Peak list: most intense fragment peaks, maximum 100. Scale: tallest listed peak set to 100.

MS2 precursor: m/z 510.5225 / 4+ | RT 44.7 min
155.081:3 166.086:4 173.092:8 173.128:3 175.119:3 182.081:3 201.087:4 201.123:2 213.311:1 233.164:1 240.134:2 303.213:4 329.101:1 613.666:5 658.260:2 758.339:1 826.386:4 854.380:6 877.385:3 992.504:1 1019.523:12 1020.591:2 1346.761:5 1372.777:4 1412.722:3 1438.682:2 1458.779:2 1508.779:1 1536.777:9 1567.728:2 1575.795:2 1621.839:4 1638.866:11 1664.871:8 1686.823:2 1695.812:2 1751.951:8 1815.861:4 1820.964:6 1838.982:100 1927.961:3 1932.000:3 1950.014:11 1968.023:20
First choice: AESLYEIRFRENVEKR (near certain, 99%)
Modifications: none
Monoisotopic mass: 2038.0596 Da
Cleavages seen: 7 of 15
From protein: Transmembrane 9 superfamily member 1 (TM9SF1, O15321)
Stretches of unproven order: Y5-E6, I7-E14
Peaks accounted for: 173.092: a2; 173.128: internal-SL-CO; 175.119: y1; 201.087: b2; 201.123: internal-SL; 303.213: y2; 613.666: y14^3+; 1346.761: y10; 1458.779: y11-NH3; 1621.839: y12-NH3; 1638.866: y12; 1751.951: y13; 1820.964: y14-H2O; 1838.982: y14; 1950.014: y15-H2O; 1968.023: y15

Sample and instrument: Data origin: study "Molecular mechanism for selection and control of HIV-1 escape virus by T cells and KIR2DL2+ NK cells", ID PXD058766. Organisms in this study: Homo sapiens and Human immunodeficiency virus 1. Enzyme field: none; sample not digested. For these measurements the instrument was Q Exactive HF.